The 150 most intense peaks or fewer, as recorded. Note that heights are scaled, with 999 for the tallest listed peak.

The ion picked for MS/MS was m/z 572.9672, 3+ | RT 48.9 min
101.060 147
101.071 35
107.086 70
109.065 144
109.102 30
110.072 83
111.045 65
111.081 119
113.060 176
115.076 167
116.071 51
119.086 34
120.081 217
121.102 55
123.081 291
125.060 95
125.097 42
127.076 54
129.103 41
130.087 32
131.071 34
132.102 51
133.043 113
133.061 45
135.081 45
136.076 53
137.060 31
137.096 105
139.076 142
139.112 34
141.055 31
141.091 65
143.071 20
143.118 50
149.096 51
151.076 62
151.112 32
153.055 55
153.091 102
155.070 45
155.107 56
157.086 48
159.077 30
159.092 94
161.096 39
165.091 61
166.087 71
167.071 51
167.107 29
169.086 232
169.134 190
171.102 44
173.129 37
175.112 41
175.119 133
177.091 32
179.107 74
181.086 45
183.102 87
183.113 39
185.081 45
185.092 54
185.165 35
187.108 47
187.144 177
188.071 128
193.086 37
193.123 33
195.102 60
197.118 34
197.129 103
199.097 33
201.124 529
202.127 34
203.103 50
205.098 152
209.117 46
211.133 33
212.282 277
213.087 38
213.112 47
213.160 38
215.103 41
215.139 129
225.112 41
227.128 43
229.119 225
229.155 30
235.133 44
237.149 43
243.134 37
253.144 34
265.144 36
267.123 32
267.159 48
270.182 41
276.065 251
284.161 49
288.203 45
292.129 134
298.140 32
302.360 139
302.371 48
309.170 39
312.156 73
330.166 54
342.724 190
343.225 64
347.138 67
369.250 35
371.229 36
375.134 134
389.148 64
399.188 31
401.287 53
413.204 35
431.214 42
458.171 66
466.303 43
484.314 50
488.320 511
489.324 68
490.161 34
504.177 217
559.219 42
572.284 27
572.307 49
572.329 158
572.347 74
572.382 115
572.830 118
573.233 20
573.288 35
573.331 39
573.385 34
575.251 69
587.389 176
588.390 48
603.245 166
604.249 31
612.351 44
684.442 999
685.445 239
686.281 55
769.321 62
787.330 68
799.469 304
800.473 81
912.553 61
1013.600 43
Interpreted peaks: y1 (175.12); y2 (288.20); y3 (401.29); y4 (488.32); y5 (587.39); y6 (684.44); y6++ (342.72); y7 (799.47); y8 (912.55); y9 (1013.60); b2 (229.12); b3 (389.15); b4 (504.18); b5 (603.25); b6-H2O (686.28); b7-H2O (787.33); a2 (201.12); a5 (575.25); internal PVS (284.16); internal DPV (312.16); internal TID (330.17); internal C[Carbamidomethyl]DV (375.13); internal DPVS (399.19); internal TTID (431.21); imm C(cam) (133.04); a2 iso1 (202.13); y6++ iso1 (343.23); y4 iso1 (489.32); y5 iso1 (588.39); b5 iso1 (604.25); y6 iso1 (685.45); y7 iso1 (800.47)
Likeliest peptide: DIC[Carbamidomethyl]DVTTIDPVSLLR
Chance of being right: 99%
Elemental formula: C73H125N19O26S
Precursor mass error: +2.0 ppm
Matched intensity: 38%
Cleavages seen: 13 of 14
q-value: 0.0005
Protein: Large ribosomal subunit protein uL4 (rplD, Q5ZYP2)
Position in protein: 169-183
Measured neutral mass: 1715.880 Da
Cleavage: one end was not made by the enzyme
Order taken from the database: D1-I2

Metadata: The sample under study is from Legionella pneumophila. Protease used: trypsin. The spectra come from Q Exactive, and fragmentation was by HCD.